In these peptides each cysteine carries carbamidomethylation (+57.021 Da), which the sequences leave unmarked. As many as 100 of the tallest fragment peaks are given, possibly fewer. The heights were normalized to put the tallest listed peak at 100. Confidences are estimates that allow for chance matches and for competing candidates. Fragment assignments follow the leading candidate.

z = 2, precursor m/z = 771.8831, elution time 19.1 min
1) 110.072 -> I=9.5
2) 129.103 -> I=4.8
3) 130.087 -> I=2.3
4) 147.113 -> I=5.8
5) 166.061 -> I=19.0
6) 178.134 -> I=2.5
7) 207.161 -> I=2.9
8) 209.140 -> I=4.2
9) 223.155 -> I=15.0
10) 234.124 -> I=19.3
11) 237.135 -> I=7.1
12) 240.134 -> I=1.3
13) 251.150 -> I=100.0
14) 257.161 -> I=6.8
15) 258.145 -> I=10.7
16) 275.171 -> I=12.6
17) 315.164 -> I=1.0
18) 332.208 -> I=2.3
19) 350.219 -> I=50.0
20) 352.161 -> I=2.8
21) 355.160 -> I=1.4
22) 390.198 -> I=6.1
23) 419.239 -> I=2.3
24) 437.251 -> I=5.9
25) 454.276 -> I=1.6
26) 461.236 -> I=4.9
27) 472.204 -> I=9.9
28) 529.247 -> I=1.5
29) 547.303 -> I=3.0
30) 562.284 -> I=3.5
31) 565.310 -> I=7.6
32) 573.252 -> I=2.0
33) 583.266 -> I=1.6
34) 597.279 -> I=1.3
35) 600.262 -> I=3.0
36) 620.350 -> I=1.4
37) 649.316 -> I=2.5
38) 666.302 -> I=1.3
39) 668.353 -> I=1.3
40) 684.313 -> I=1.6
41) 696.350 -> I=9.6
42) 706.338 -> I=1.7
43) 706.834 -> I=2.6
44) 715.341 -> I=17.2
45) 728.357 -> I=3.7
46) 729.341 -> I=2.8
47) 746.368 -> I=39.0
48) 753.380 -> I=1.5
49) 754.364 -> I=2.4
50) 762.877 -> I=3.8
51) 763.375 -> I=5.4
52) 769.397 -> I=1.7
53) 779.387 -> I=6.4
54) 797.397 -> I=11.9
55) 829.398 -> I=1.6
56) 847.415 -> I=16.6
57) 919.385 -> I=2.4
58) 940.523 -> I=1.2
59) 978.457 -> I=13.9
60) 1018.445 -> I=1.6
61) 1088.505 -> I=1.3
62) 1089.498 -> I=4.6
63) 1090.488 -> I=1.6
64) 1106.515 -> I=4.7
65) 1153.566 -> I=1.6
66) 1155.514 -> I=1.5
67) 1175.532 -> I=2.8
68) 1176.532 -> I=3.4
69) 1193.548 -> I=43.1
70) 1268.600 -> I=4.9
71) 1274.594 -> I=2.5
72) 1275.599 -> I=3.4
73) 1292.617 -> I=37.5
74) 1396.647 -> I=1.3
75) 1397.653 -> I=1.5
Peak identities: 110.072 is H immonium, 129.103 is y1-H2O, 130.087 is y1-NH3, 147.113 is y1, 209.140 is int(HV-CO), 223.155 is a2, 237.135 is int(HV), 251.150 is b2, 257.161 is y2-H2O, 258.145 is y2-NH3, 275.171 is y2, 315.164 is int(VSQ), 332.208 is b3-H2O, 350.219 is b3, 390.198 is y3, 419.239 is b4-H2O, 437.251 is b4, 461.236 is y4, 472.204 is int(PSTAD), 547.303 is b5-H2O, 562.284 is y5, 565.310 is b5, 597.279 is y11(2+), 600.262 is int(PSTADQ), 649.316 is y6, 668.353 is a6, 696.350 is b6, 706.338 is y13-H2O(2+), 706.834 is y13-NH3(2+), 715.341 is y13(2+), 728.357 is y7-H2O, 729.341 is y7-NH3, 746.368 is y7, 762.877 is prec-H2O(2+), 763.375 is prec-NH3(2+), 769.397 is a7, 779.387 is b7-H2O, 797.397 is b7, 829.398 is y8-H2O, 847.415 is y8, 978.457 is y9, 1088.505 is y10-H2O, 1089.498 is y10-NH3, 1090.488 is y10-NH3 M+1, 1106.515 is y10, 1153.566 is b11, 1175.532 is y11-H2O, 1176.532 is y11-H2O M+1, 1193.548 is y11, 1268.600 is b12, 1274.594 is y12-H2O, 1275.599 is y12-NH3, 1292.617 is y12, 1396.647 is b13, 1397.653 is b13 M+1
Proposed sequence: LHVSQMTPSTADQK
Reliability: 99%
Competing matches: none
PTMs: none; Calculated monoisotopic mass: 1541.7508 Da; Precursor mass error: +0.6 ppm; Share of listed intensity explained: 88%; Bond coverage: 13 of 13; Stretches of unproven order: none

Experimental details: Sample: Photorhabdus laumondii. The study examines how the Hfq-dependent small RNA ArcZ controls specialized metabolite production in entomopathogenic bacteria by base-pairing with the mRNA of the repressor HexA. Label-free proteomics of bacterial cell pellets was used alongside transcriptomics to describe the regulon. The sample was digested using trypsin. Spectra were acquired on Q Exactive.